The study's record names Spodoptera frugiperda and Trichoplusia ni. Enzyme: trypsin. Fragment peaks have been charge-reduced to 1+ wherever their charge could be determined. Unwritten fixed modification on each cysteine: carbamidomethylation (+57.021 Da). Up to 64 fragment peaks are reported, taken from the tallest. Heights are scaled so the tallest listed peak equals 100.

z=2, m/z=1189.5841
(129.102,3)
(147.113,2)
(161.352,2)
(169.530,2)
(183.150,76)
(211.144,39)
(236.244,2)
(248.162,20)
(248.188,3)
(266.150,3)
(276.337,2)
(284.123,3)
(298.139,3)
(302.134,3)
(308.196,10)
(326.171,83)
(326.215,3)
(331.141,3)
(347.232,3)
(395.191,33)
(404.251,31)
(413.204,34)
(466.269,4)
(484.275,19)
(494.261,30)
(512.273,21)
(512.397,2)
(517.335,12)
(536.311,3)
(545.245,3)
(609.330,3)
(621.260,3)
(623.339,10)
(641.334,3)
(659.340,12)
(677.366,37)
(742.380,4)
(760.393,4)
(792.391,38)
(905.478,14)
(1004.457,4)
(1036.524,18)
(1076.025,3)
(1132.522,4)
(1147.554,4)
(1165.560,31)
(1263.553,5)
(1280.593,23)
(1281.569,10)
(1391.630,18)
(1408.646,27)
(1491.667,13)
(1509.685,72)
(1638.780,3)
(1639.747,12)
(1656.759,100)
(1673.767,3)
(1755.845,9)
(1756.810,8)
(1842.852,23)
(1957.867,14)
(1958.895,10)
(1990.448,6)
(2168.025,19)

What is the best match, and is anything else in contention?
PIPIDSVFTQDEMIDCIGVTK
Confidence: 0.98
Next best: n/a

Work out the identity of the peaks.
129.102 = y_1-H2O; 147.113 = y_1; 183.150 = a_2; 211.144 = b_2; 248.162 = y_2; 284.123 = int(DSV-H2O); 302.134 = int(DSV); 308.196 = b_3; 326.171 = int(PID); 331.141 = int(CIG); 347.232 = y_3; 404.251 = y_4; 413.204 = int(PIDS); 512.273 = int(PIDSV); 517.335 = y_5; 536.311 = b_5; 623.339 = b_6; 659.340 = int(PIDSVF); 677.366 = y_6; 792.391 = y_7; 905.478 = y_8; 1036.524 = y_9; 1147.554 = y_10-H2O; 1165.560 = y_10; 1263.553 = y_11-NH3; 1280.593 = y_11; 1391.630 = y_12-NH3; 1408.646 = y_12; 1491.667 = y_13-H2O; 1509.685 = y_13; 1639.747 = y_14-NH3; 1656.759 = y_14; 1755.845 = y_15; 1842.852 = y_16; 1957.867 = y_17; 2168.025 = y_19